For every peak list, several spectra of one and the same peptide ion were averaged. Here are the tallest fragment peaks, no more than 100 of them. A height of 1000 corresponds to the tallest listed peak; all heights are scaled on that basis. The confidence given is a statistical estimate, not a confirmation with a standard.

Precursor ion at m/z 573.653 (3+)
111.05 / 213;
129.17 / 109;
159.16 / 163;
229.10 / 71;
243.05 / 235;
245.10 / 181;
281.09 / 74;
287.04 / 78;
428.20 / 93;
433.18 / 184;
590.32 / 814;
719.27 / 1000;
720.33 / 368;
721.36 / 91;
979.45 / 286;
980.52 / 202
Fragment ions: y_6 at 590.32; y_7 +E at 719.27; y_9 +FL at 979.45; y_2-NH3 at 245.10; y_7 isotope at 720.33; y_9 isotope at 980.52
Call: AAVVASVAAFLESAGLSR
Estimated probability: 60%

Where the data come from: Sample: Zea mays. Fragmentation was carried out by HCD. Fragment m/z values are accurate only to about 0.5.